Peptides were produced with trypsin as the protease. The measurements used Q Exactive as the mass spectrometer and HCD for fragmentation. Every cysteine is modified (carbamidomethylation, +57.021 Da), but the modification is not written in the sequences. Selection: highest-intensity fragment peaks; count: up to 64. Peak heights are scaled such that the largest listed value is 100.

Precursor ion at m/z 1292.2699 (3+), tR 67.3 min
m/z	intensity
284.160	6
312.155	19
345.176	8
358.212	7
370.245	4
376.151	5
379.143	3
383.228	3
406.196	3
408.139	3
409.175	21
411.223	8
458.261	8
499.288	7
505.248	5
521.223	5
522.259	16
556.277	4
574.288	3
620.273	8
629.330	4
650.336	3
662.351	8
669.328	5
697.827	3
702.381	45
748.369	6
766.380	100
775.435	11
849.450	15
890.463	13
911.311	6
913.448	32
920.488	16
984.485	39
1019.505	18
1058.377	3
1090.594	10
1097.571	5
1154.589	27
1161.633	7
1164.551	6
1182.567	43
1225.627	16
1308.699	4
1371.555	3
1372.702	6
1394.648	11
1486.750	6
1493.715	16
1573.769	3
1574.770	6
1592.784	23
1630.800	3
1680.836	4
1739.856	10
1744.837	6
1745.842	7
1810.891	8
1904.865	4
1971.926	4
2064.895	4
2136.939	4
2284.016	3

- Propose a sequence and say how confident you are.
  KQLEYLDEYPDVVFACCGGGSNFAGIAFPFLM[Oxidation]DK
P(correct): 0.99

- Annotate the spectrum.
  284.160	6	?
312.155	19	int. PDV
345.176	8	y3-CH4SO
358.212	7	int. PFL
370.245	4	b3
376.151	5	int. YPD
379.143	3	int. FAC
383.228	3	?
406.196	3	int. LEY
408.139	3	int. DEY
409.175	21	y3
411.223	8	int. PDVV
458.261	8	y4-CH4SO
499.288	7	b4
505.248	5	int. PFLM[Oxidation]
521.223	5	int. EYLD
522.259	16	y4
556.277	4	?
574.288	3	?
620.273	8	int. PFLM[Oxidation]D
629.330	4	int. PDVVFA
650.336	3	?
662.351	8	b5
669.328	5	y5
697.827	3	b11(2+)
702.381	45	y6-CH4SO
748.369	6	y6-H2O
766.380	100	y6
775.435	11	b6
849.450	15	y7-CH4SO
890.463	13	b7
911.311	6	?
913.448	32	y7
920.488	16	y8-CH4SO
984.485	39	y8
1019.505	18	b8
1058.377	3	?
1090.594	10	y10-CH4SO
1097.571	5	y9
1154.589	27	y10
1161.633	7	y11-CH4SO
1164.551	6	b9-H2O
1182.567	43	b9
1225.627	16	y11
1308.699	4	y12-CH4SO
1371.555	3	?
1372.702	6	y12
1394.648	11	b11
1486.750	6	y13
1493.715	16	b12
1573.769	3	y14
1574.770	6	b13-H2O
1592.784	23	b13
1630.800	3	y15
1680.836	4	y17-CH4SO
1739.856	10	b14
1744.837	6	y17
1745.842	7	y17 13C
1810.891	8	b15
1904.865	4	y18
1971.926	4	?
2064.895	4	y19
2136.939	4	?
2284.016	3	b20-H2O

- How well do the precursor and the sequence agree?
  Against the calculated m/z of 1292.2649, the error is +3.9 ppm.

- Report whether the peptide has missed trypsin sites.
  Cleavage was missed after K1, for a total of 1.

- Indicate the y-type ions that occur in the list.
  y3, y4, y5, y6, y7, y8, y9, y10, y11, y12, y13, y14, y15, y17, y18 and y19.

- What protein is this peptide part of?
  Tryptophan synthase beta chain (trpB, A3DER4, Acetivibrio thermocellus), residues 250 to 283.